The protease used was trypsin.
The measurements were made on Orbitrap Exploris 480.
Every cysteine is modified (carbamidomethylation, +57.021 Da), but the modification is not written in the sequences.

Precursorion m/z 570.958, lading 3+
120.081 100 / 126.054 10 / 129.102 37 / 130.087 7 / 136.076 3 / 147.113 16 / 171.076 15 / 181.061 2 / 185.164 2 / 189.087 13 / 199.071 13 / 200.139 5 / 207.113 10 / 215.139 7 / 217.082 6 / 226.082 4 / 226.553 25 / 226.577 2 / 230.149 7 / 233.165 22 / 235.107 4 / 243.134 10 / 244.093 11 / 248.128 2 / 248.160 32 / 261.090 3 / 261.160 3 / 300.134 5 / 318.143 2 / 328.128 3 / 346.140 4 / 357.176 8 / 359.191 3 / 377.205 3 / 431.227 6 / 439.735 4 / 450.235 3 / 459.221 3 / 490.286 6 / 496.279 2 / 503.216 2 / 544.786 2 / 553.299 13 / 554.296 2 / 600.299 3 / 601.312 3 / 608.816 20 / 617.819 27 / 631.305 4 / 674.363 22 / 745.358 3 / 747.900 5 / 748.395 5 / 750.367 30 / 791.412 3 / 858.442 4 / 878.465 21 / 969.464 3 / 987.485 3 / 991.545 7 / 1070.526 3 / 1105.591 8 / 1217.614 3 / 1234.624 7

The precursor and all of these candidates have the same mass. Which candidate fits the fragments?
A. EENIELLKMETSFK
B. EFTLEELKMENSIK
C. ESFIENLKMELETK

Best fit: C
For the b and y ions, the match counts are 2 for A, 2 for B and 17 for C.

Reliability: near certain
Annotation: Imm-F 120.081, y1-H2O 129.102, y1-NH3 130.087, y1 147.113, a2 189.087, b2-H2O 199.071, SF-CO internal 207.113, IE-CO internal 215.139, b2 217.082, EN-H2O internal 226.082, y2-H2O 230.149, FI-CO internal 233.165, SF internal 235.107, IE internal 243.134, EN internal 244.093, y2 248.160, ME internal 261.090, FI internal 261.160, b3-H2O 346.140, IEN internal 357.176, y3-H2O 359.191, y3 377.205, y7-NH3²⁺ 431.227, y7²⁺ 439.735, b4-H2O 459.221, y4 490.286, y8²⁺ 496.279, MELE internal 503.216, y9-NH3²⁺ 544.786, y9²⁺ 553.299, y5-H2O 601.312, y10-H2O²⁺ 608.816, y10²⁺ 617.819, y11²⁺ 674.363, y12²⁺ 747.900, y6 750.367, y13²⁺ 791.412, y7 878.465, y8 991.545, y9 1105.591, y10-NH3 1217.614, y10 1234.624